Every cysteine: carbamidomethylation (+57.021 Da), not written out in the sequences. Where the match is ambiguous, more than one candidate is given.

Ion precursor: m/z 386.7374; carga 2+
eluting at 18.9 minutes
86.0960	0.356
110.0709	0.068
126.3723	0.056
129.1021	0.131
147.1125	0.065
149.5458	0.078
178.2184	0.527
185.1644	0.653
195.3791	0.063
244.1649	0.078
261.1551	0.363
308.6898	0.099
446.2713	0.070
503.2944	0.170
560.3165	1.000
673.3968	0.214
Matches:
1. VIGK[GG]GGK	98%
Mods: a diglycine remnant of ubiquitin on K4 | Molecular formula: C33H61N11O10 | Monoisotopic mass: 771.4603 Da | Precursor error: -0.1 ppm | Intensity explained: 74% | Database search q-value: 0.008
Fragment assignments: immonium L/I = 86.0960; y1-H2O = 129.1021; y1 = 147.1125; a2 = 185.1644; y3 = 261.1551; y4 = 503.2944; y5 = 560.3165; y6 = 673.3968

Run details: Sample origin: Homo sapiens. Experimental condition: strain: HEK293T; material: cells; genotype: mysterin wild type overexpression; extract: K-ε-GG ubiquitin remnant peptide enrichment. Protease used: trypsin. The mass spectrometer used was Orbitrap Fusion Lumos, with HCD as the fragmentation method.